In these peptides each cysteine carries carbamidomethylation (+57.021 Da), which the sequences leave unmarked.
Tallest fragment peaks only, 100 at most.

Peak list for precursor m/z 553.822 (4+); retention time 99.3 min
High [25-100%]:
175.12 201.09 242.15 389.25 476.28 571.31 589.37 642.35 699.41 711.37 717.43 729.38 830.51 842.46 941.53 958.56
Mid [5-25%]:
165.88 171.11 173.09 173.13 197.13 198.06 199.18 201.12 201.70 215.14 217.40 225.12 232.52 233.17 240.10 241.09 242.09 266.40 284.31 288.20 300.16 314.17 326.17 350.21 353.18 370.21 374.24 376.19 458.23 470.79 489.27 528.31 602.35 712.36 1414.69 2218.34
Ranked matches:
1. KVDDLASLVAELQLQLSTLR, probability 99%
Elemental formula: C97H170N26O32
Calculated mass: 2211.2474 Da
Intensity explained: 75%
Backbone bonds with an ion: 14 of 19
Ion assignments: 175.12 [y1 +R] | 288.20 [y2 +L] | 389.25 [y3 +T] | 476.28 [y4 +S] | 589.37 [y5 +L] | 717.43 [y6 +Q] | 830.51 [y7 +L] | 958.56 [y8 +Q] | 458.23 [b4] | 571.31 [b5 +L] | 642.35 [b6 +A] | 729.38 [b7 +S] | 842.46 [b8 +L] | 941.53 [b9 +V] | 350.21 [y6-H2O++] | 470.79 [y8-H2O++] | 326.17 [b3-NH3] | 711.37 [b7-H2O] | 171.11 [internal-VA] | 173.09 [internal-AE-CO] | 173.13 [internal-SL-CO] | 197.13 [internal-TL-H2O] | 201.09 [internal-AE] | 201.12 [internal-SL] | 215.14 [internal-TL] | 242.15 [internal-LQ] | 300.16 [internal-DLA] | 314.17 [internal-AEL] | 370.21 [internal-QLQ]

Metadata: The proteins had been digested by trypsin. Peptide fragmentation: HCD.